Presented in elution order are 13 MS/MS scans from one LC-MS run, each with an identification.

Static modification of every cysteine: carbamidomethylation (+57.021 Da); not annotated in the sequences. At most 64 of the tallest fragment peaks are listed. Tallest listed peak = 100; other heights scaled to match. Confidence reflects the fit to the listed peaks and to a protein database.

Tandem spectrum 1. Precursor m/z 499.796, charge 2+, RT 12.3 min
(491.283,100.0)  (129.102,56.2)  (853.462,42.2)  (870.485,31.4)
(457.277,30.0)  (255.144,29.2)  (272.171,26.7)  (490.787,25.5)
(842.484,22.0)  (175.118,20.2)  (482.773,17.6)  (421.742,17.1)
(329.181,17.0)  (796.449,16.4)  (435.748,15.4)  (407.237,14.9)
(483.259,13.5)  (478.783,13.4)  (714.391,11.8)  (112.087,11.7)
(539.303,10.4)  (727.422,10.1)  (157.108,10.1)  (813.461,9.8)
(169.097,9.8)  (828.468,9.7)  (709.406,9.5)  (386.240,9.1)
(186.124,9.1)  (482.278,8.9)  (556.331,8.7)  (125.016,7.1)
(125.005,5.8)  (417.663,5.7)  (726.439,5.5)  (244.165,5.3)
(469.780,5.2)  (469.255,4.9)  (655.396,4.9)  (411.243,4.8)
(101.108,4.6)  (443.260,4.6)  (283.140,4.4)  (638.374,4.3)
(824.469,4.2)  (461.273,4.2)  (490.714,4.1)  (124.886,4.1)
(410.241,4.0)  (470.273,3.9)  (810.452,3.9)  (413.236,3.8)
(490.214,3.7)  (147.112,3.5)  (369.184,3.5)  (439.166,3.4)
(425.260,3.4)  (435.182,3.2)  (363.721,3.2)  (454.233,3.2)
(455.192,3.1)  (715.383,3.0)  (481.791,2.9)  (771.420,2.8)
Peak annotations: {"175.12": "y1 +R", "272.17": "y2 +P", "556.33": "y4 +QR", "655.40": "y5 +V", "726.44": "y6 +A", "363.72": "y6++", "813.46": "y7 +S", "407.24": "y7++", "870.49": "y8 +G", "435.75": "y8++", "186.12": "b2 +KG", "443.26": "b5 +SAV", "727.42": "b7 +QR", "824.47": "b8 +P", "157.11": "y1-H2O", "411.24": "y3-NH3", "539.30": "y4-NH3", "638.37": "y5-NH3", "796.45": "y7-NH3", "853.46": "y8-NH3", "169.10": "b2-NH3", "255.14": "b3-H2O", "709.41": "b7-H2O", "101.11": "a1", "490.79": "precursor-H2O++", "491.28": "precursor-NH3++", "112.09": "imm. R-NH3"}
Call: KGSAVQRPR - 99%
Modified residues: none
Bonds covered: 7 of 8

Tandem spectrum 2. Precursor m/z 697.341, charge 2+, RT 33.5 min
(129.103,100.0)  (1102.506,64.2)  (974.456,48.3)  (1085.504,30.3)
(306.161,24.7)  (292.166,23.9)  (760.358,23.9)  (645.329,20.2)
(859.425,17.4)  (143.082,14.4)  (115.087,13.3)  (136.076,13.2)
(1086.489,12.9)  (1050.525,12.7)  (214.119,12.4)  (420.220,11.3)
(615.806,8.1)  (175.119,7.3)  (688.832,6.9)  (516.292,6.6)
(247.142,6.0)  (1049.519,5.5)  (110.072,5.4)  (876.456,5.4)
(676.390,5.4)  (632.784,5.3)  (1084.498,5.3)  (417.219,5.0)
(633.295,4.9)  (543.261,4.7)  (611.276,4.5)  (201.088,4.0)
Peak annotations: {"175.12": "y1 +R", "417.22": "y3 +NQ", "516.29": "y4 +V", "645.33": "y5 +E", "760.36": "y6 +D", "859.43": "y7 +V", "974.46": "y8 +D", "1102.51": "y9 +Q", "615.81": "y10++ +K", "292.17": "b2 +YK", "420.22": "b3 +Q", "1084.50": "y9-H2O", "1085.50": "y9-NH3", "688.83": "precursor-NH3++", "214.12": "VN internal", "136.08": "imm. Y"}
Call: YKQDVDEVNQR - 99%
Modified residues: none
Bonds covered: 9 of 10

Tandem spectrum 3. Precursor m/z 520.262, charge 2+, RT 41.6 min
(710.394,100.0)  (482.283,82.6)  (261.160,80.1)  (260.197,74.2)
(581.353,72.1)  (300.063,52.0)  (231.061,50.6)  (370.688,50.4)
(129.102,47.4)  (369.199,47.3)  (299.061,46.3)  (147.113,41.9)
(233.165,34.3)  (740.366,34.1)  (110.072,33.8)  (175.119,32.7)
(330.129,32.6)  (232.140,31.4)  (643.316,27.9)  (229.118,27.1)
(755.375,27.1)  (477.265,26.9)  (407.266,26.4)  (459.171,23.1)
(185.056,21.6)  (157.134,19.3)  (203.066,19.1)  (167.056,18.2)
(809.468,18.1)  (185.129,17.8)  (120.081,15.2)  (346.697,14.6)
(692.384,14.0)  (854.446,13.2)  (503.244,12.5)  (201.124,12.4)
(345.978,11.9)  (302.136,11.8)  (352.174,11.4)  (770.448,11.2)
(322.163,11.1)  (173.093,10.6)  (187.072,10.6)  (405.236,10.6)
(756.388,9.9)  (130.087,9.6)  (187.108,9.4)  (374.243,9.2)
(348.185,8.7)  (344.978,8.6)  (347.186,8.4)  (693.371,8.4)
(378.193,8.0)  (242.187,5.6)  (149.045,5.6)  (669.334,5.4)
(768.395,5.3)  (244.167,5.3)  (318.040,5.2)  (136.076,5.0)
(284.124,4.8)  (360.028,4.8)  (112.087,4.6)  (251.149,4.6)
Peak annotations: {"175.12": "y1 +R", "232.14": "y2 +G", "369.20": "y3 +H", "482.28": "y4 +L", "710.39": "y6 +DI", "809.47": "y7 +V", "405.24": "y7++", "231.06": "b2 +DD", "330.13": "b3 +V", "352.17": "y3-NH3", "692.38": "y6-H2O", "693.37": "y6-NH3", "346.70": "y6-H2O++", "347.19": "y6-NH3++", "203.07": "a2", "302.14": "a3", "110.07": "imm. H", "112.09": "imm. R-NH3"}
Call: DDVDILHGR - 99%
Modified residues: none
Bonds covered: 6 of 8

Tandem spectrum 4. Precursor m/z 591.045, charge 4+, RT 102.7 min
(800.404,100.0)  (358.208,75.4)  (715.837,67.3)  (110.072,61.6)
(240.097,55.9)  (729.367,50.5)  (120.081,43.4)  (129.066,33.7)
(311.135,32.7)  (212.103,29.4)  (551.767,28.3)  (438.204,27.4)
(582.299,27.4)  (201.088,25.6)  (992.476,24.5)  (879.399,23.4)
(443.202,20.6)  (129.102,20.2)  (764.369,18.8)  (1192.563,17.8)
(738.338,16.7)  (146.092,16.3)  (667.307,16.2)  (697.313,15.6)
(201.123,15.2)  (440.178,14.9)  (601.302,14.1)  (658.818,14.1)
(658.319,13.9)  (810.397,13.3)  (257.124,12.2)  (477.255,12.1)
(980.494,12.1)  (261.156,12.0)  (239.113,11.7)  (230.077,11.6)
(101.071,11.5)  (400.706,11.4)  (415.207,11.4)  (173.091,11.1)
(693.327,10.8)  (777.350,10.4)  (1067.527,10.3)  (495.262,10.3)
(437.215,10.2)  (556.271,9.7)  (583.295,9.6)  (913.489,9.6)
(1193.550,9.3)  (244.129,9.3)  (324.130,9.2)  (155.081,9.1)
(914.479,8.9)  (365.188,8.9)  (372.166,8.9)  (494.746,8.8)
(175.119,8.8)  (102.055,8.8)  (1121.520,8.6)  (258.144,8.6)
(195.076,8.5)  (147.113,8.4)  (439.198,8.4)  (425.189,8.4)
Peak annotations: {"147.11": "y1 +K", "261.16": "y2 +N", "358.21": "y3 +P", "495.26": "y4 +H", "582.30": "y5 +S", "729.37": "y6 +F", "365.19": "y6++", "800.40": "y7 +A", "400.71": "y7++", "913.49": "y8 +I", "257.12": "b2 +QQ", "129.10": "y1-H2O", "244.13": "y2-NH3", "477.26": "y4-H2O", "239.11": "b2-H2O", "240.10": "b2-NH3", "311.14": "b3-NH3", "439.20": "b4-H2O", "440.18": "b4-NH3", "667.31": "b6-H2O", "738.34": "b7-H2O", "438.20": "b8-H2O++", "494.75": "b9-H2O++", "551.77": "b11-H2O++", "601.30": "b12-H2O++", "658.32": "b13-H2O++", "658.82": "b13-NH3++", "715.84": "b14-H2O++", "101.07": "a1", "173.09": "AE-CO internal", "201.09": "AE internal", "212.10": "PN internal", "230.08": "ND internal", "324.13": "DAH internal", "372.17": "FSH internal", "437.22": "IDAH internal", "443.20": "AFSH internal", "102.06": "imm. E", "110.07": "imm. H", "120.08": "imm. F"}
Call: QQAEIDAHIGGVNDIAFSHPNK - 90%
Modified residues: none
Bonds covered: 9 of 21

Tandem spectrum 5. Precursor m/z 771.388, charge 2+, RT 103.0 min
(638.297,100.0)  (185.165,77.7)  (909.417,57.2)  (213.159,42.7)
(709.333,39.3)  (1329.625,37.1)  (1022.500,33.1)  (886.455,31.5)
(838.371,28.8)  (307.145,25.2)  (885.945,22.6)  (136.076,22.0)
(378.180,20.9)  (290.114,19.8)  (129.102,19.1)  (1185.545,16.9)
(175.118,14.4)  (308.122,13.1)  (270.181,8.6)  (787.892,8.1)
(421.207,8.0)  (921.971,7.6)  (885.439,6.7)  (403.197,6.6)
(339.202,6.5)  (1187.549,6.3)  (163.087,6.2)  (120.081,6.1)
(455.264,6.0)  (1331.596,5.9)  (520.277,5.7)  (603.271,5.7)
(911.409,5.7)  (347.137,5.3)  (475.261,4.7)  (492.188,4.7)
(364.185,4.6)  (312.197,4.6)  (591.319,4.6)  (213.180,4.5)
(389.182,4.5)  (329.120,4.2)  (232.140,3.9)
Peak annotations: {"307.15": "y2 +CK", "378.18": "y3 +A", "638.30": "y5 +PY", "709.33": "y6 +A", "838.37": "y7 +E", "909.42": "y8 +A", "1022.50": "y9 +L", "1185.55": "y10 +Y", "1329.63": "y12 +GS", "213.16": "b2 +IV", "270.18": "b3 +G", "520.28": "b5 +SY", "129.10": "y1-H2O", "290.11": "y2-NH3", "339.20": "b4-H2O", "886.46": "b9-H2O", "185.17": "a2", "308.12": "GSY internal", "364.19": "SYL internal", "403.20": "APYA internal", "421.21": "GSYL internal", "492.19": "PYAC internal", "136.08": "imm. Y"}
Call: IVGSYLAEAPYACK - 99%
Modified residues: only the fixed ones
Bonds covered: 10 of 13

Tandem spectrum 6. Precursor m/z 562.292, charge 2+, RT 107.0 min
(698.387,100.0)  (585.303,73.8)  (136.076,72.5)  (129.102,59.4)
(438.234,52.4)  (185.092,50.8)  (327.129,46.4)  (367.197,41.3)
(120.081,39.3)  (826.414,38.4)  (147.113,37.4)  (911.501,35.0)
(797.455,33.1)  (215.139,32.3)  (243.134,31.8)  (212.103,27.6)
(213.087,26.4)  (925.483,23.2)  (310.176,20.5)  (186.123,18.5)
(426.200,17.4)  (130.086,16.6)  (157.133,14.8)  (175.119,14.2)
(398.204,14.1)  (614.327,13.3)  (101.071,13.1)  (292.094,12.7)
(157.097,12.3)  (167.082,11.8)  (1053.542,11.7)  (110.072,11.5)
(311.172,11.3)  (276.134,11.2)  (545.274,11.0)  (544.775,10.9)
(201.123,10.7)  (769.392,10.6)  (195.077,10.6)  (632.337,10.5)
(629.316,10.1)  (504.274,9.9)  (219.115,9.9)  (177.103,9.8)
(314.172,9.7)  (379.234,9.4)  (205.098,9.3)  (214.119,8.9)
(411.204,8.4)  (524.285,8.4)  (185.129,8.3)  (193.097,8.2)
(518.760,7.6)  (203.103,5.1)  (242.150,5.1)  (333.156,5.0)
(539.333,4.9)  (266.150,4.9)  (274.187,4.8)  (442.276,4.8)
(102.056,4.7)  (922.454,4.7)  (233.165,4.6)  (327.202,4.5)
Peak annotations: {"147.11": "y1 +K", "310.18": "y2 +Y", "367.20": "y3 +G", "438.23": "y4 +A", "585.30": "y5 +F", "698.39": "y6 +L", "797.46": "y7 +V", "911.50": "y8 +N", "213.09": "b2 +DP", "327.13": "b3 +N", "426.20": "b4 +V", "129.10": "y1-H2O", "130.09": "y1-NH3", "195.08": "b2-H2O", "185.09": "a2", "398.20": "a4", "186.12": "NV-CO internal", "212.10": "PN internal", "214.12": "NV internal", "276.13": "FAG internal", "311.17": "PNV internal", "327.20": "NVL internal", "120.08": "imm. F", "136.08": "imm. Y"}
Call: DPNVLFAGYK - 99%
Modified residues: none
Bonds covered: 8 of 9

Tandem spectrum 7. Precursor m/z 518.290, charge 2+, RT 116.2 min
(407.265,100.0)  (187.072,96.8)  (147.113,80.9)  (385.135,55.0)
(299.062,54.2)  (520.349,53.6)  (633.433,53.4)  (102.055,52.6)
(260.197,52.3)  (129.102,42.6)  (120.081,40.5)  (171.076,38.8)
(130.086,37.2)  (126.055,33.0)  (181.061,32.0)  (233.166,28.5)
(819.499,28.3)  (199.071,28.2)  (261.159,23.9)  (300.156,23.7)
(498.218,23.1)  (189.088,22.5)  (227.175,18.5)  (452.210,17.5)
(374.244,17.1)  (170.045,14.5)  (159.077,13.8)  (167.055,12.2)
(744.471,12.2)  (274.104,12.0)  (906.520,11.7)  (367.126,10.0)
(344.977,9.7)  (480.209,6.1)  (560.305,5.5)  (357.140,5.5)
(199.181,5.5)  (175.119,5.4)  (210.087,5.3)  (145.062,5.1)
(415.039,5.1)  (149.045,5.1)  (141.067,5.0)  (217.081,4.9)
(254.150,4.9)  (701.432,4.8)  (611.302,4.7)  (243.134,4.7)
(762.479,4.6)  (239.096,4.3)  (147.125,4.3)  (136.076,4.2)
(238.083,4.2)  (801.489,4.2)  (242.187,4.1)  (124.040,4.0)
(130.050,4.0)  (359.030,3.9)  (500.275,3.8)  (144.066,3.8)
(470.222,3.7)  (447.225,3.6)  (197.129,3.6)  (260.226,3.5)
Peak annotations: {"147.11": "y1 +K", "260.20": "y2 +L", "407.27": "y3 +F", "520.35": "y4 +I", "633.43": "y5 +L", "762.48": "y6 +E", "819.50": "y7 +G", "906.52": "y8 +S", "217.08": "b2 +ES", "274.10": "b3 +G", "129.10": "y1-H2O", "130.09": "y1-NH3", "242.19": "y2-H2O", "744.47": "y6-H2O", "801.49": "y7-H2O", "199.07": "b2-H2O", "385.14": "b4-H2O", "498.22": "b5-H2O", "611.30": "b6-H2O", "102.06": "a1", "189.09": "a2", "145.06": "SG internal", "159.08": "GE-CO internal", "187.07": "GE internal", "199.18": "LI-CO internal", "227.18": "LI internal", "233.17": "IF-CO internal", "243.13": "EL internal", "261.16": "IF internal", "300.16": "GEL internal", "374.24": "LIF internal", "120.08": "imm. F"}
Call: ESGELIFLK - 99%
Modified residues: none
Bonds covered: 8 of 8

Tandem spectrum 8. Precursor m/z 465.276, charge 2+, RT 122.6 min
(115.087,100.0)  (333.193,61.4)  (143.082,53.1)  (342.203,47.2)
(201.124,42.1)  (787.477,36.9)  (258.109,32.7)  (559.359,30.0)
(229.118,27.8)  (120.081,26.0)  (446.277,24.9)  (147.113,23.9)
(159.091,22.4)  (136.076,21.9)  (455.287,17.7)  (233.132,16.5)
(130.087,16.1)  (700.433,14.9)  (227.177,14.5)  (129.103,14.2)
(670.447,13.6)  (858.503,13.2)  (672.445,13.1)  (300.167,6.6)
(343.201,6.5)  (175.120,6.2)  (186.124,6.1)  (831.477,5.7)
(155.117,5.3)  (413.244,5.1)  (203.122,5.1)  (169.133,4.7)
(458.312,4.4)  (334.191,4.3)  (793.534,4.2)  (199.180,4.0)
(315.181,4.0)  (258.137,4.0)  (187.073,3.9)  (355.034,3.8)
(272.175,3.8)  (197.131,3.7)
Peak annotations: {"147.11": "y1 +K", "333.19": "y2 +W", "446.28": "y3 +L", "559.36": "y4 +I", "672.45": "y5 +I", "787.48": "y6 +D", "858.50": "y7 +A", "143.08": "b2 +AA", "258.11": "b3 +D", "129.10": "y1-H2O", "130.09": "y1-NH3", "315.18": "y2-H2O", "115.09": "a2", "187.07": "AD internal", "199.18": "II-CO internal", "201.12": "DI-CO internal", "227.18": "II internal", "229.12": "DI internal", "342.20": "DII internal", "455.29": "DIIL internal", "159.09": "imm. W"}
Call: AADIILWK - 99%
Modified residues: none
Bonds covered: 7 of 7

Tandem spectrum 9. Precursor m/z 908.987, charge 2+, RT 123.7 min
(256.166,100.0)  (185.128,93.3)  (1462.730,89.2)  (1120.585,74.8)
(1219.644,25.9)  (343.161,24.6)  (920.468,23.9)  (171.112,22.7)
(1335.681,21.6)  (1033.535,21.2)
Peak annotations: {"920.47": "y9", "1120.59": "y11 +SL", "1219.64": "y12 +V", "1462.73": "y15 +GAD", "185.13": "b2 +AL", "256.17": "b3 +A", "171.11": "AV internal", "343.16": "VGAD internal"}
Call: ALAVGADVSLDTATGNLTK - 90%
Modified residues: none
Bonds covered: 6 of 18

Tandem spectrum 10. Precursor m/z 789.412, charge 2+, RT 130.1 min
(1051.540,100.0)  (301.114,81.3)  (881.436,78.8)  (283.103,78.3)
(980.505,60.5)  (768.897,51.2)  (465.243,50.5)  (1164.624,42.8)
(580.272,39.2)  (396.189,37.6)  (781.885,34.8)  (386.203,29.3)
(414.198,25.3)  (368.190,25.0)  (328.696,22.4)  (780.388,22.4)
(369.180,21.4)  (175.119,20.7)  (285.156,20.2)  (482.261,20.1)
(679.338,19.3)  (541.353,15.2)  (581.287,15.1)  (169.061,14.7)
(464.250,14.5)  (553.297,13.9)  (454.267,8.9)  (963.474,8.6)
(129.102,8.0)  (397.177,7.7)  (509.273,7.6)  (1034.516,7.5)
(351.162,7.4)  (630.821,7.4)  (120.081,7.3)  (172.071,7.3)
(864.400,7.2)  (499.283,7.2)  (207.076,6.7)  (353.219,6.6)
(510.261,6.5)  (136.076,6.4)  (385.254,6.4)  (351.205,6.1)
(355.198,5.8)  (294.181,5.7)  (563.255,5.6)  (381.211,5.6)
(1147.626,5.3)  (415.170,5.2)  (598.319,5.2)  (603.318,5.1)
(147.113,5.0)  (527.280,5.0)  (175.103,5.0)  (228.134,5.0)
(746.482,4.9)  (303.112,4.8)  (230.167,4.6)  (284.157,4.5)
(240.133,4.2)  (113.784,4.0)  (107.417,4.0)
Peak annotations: {"147.11": "y1 +K", "294.18": "y2 +F", "351.21": "y3 +G", "465.24": "y4 +N", "580.27": "y5 +D", "679.34": "y6 +V", "780.39": "y7 +T", "881.44": "y8 +T", "980.51": "y9 +V", "1051.54": "y10 +A", "1164.62": "y11 +L", "301.11": "b3 +EGN", "414.20": "b4 +L", "527.28": "b5 +L", "598.32": "b6 +A", "129.10": "y1-H2O", "963.47": "y9-NH3", "1034.52": "y10-NH3", "169.06": "b2-H2O", "283.10": "b3-H2O", "396.19": "b4-H2O", "509.27": "b5-H2O", "581.29": "b6-NH3", "386.20": "a4", "499.28": "a5", "172.07": "GN internal", "228.13": "NL internal", "285.16": "GNL internal", "120.08": "imm. F"}
Call: EGNLLAVTTVDNGFK - 99%
Modified residues: none
Bonds covered: 12 of 14

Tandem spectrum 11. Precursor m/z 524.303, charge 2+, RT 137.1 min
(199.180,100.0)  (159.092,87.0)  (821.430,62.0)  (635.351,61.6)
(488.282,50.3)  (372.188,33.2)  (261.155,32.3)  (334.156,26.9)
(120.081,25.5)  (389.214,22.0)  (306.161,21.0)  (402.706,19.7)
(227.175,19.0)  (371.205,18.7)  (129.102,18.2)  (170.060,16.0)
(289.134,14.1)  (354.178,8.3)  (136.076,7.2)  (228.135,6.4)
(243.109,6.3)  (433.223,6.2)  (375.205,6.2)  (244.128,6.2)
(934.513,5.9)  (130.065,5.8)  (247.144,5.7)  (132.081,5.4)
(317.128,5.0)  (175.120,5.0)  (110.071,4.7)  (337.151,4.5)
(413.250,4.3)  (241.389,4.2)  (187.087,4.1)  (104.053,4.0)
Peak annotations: {"261.16": "y2 +NK", "389.21": "y3 +Q", "488.28": "y4 +V", "635.35": "y5 +F", "821.43": "y6 +W", "934.51": "y7 +L", "227.18": "b2 +LL", "413.25": "b3 +W", "129.10": "y1-H2O", "244.13": "y2-NH3", "371.21": "y3-H2O", "372.19": "y3-NH3", "402.71": "y6-NH3++", "199.18": "a2", "228.14": "VQ internal", "243.11": "QN internal", "247.14": "FV internal", "306.16": "WF-CO internal", "334.16": "WF internal", "375.21": "FVQ internal", "433.22": "WFV internal", "120.08": "imm. F", "159.09": "imm. W"}
Call: LLWFVQNK - 99%
Modified residues: none
Bonds covered: 6 of 7
Protein: glutamate--tRNA ligase (SHCRBa_185_C01_R_10, A0A059Q371)
Protein positions: 448-455

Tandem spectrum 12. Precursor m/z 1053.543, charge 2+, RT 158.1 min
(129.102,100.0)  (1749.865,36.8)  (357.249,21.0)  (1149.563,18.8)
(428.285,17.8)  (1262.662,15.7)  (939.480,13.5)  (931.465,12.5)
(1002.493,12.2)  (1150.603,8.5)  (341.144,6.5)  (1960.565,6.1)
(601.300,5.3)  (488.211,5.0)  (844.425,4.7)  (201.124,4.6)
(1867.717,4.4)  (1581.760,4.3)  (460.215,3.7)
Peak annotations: {"357.25": "y3 +PLK", "428.29": "y4 +A", "931.47": "y9", "1002.49": "y10 +A", "1149.56": "y11 +F", "939.48": "y17++", "844.43": "b7", "1262.66": "b11", "1749.87": "b16", "129.10": "y1-H2O", "201.12": "a2", "341.14": "PEN internal", "488.21": "PENF internal", "601.30": "PENFL internal"}
Call: DLKPENFLFASTAEDAPLK - 90%
Modified residues: none
Bonds covered: 8 of 18

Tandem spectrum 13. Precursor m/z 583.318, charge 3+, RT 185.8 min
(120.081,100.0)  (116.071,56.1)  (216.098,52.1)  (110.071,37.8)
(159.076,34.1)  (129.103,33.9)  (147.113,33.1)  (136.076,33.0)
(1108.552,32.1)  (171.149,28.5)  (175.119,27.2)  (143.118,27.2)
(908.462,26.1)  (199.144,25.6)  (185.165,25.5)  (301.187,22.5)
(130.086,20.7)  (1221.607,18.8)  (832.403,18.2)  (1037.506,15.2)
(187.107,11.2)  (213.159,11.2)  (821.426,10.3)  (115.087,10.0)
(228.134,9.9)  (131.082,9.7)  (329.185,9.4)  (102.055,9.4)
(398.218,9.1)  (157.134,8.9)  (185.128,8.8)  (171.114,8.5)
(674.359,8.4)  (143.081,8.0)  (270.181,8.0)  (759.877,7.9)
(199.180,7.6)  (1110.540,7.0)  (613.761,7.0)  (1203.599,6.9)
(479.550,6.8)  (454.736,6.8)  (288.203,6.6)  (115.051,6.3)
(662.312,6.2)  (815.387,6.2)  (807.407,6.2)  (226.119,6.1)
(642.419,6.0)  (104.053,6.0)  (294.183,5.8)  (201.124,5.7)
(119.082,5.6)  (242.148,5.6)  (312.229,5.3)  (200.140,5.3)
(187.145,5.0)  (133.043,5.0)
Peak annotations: {"147.11": "y1 +K", "294.18": "y2 +F", "674.36": "y6", "821.43": "y7 +F", "908.46": "y8 +S", "454.74": "y8++", "1037.51": "y9 +E", "1108.55": "y10 +A", "1221.61": "y11 +L", "159.08": "b2 +TG", "216.10": "b3 +G", "329.19": "b4 +I", "129.10": "y1-H2O", "130.09": "y1-NH3", "1203.60": "y11-H2O", "131.08": "a2", "301.19": "a4", "115.05": "GG internal", "143.12": "GI-CO internal", "157.13": "LA-CO internal", "171.11": "GI internal", "171.15": "VV-CO internal", "185.13": "LA internal", "185.17": "IV-CO internal", "187.11": "SV internal", "199.14": "VV internal", "213.16": "IV internal", "228.13": "GGI internal", "270.18": "GIV internal", "312.23": "IVV internal", "102.06": "imm. E", "110.07": "imm. H", "120.08": "imm. F"}
Call: TGGIVVLAESFGHSVFK - 99%
Modified residues: none
Bonds covered: 11 of 16

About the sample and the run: The peptides result from digestion with trypsin. The instrument used was Q Exactive.